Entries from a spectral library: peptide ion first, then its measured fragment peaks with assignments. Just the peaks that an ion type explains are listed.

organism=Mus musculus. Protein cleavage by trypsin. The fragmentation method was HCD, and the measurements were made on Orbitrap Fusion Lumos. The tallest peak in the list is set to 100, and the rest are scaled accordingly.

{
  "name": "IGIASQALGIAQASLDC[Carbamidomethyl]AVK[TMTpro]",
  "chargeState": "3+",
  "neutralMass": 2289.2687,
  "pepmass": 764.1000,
  "mz": [101.071,143.118,171.113,173.128,200.103,201.123,242.150,269.125,271.140,276.065,284.197,287.136,305.214,313.188,347.102,355.234,358.173,387.189,451.320,550.389,552.317,570.326,621.426,623.352,641.362,754.447,781.458,793.454,794.454,811.470,896.482,924.554,995.592,1009.569,1096.608],
  "ab": [4,4,4,5,14,4,5,4,3,4,5,5,5,4,3,6,5,3,100,59,3,4,24,6,12,7,17,4,4,13,17,10,6,3,4],
  "ann": ["imm Q","a(2)","b(2)","SL-28 internal","QA internal","SL internal","GIA internal","ASQ-18 internal","AQA internal","DC[Carbamidomethyl] internal","b(3)","ASQ internal","cleaved tag","QAL internal","DC[Carbamidomethyl]A internal","b(4)","ASQA internal","ASLD internal","y(1)","y(2)","b(6)-18","b(6)","y(3)","b(7)-18","b(7)","b(8)","y(4)","b(9)-18","b(9)-18 isotope","b(9)","y(5)","b(10)","b(11)","y(6)","y(7)"]
}
Reliability: 99%

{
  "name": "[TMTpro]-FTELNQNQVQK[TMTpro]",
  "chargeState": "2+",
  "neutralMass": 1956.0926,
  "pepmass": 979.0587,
  "mz": [243.109,305.215,424.287,451.320,452.283,553.331,561.371,562.353,579.380,654.380,664.362,678.446,682.373,767.461,789.480,795.458,806.504,903.517,909.502,920.551,970.541,1031.581,1037.561,1048.612,1145.628,1151.599,1162.651,1251.668,1275.730,1279.664,1361.699,1378.732,1506.790],
  "ab": [14,63,33,96,76,39,11,30,92,20,6,53,100,14,12,66,22,7,48,30,19,6,33,15,13,50,26,9,15,38,12,18,16],
  "ann": ["NQ internal","cleaved tag","a(1)","y(1)","b(1)","b(2)","y(2)-18","y(2)-17","y(2)","a(3)","b(3)-18","y(3)","b(3)","a(4)","y(4)-17","b(4)","y(4)","y(5)-17","b(5)","y(5)","precursor-17^2+","y(6)-17","b(6)","y(6)","y(7)-17","b(7)","y(7)","a(8)","y(8)","b(8)","b(9)-17","b(9)","b(10)"]
}
Reliability: 99%

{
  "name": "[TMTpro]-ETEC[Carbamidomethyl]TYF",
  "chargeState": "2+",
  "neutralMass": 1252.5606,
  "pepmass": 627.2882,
  "mz": [102.055,120.081,136.076,166.086,213.087,231.098,237.123,265.119,305.215,329.150,406.262,434.257,517.295,535.305,636.354,646.337,664.348,796.384,824.380,897.432,907.416,925.427],
  "ab": [9,14,100,10,2,2,11,3,6,10,3,28,17,31,6,5,47,11,28,12,38,23],
  "ann": ["imm E","imm F","imm Y","y(1)","TE-18 internal","TE internal","TY-28 internal","TY internal","cleaved tag","y(2)","a(1)","b(1)","b(2)-18","b(2)","a(3)","b(3)-18","b(3)","a(4)","b(4)","a(5)","b(5)-18","b(5)"]
}
Reliability: 99%

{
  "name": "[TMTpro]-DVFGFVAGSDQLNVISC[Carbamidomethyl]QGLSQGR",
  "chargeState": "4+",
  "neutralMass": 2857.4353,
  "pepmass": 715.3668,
  "mz": [101.071,120.081,175.119,305.214,420.243,447.231,519.310,617.336,666.384,723.401,745.396,842.472,870.470,905.428,969.537,992.456,1040.574,1105.540,1318.663],
  "ab": [8,87,11,15,11,27,21,25,15,100,11,10,79,12,12,67,13,34,12],
  "ann": ["imm Q","imm F","y(1)","cleaved tag","b(1)","y(4)","b(2)","y(6)","b(3)","b(4)","y(7)","a(5)","b(5)","y(8)","b(6)","y(9)","b(7)","y(10)","y(12)"]
}
Reliability: 99%

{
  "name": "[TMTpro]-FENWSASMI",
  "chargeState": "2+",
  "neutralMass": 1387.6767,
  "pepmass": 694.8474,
  "mz": [104.053,159.077,159.092,191.085,219.080,228.098,246.109,263.143,305.215,424.288,452.283,553.332,581.326,667.375,853.454,881.449,940.486,950.471,951.455,968.481,1011.522,1021.509,1039.518,1098.556,1108.539,1126.550],
  "ab": [45,9,100,32,20,24,7,29,6,6,40,6,55,11,34,61,7,32,5,34,5,11,18,7,56,16],
  "ann": ["imm M","SA internal","imm W","SM-28 internal","SM internal","SAS-18 internal","SAS internal","y(2)","cleaved tag","a(1)","b(1)","a(2)","b(2)","a(3)","a(4)","b(4)","a(5)","b(5)-18","b(5)-17","b(5)","a(6)","b(6)-18","b(6)","a(7)","b(7)-18","b(7)"]
}
Reliability: 99%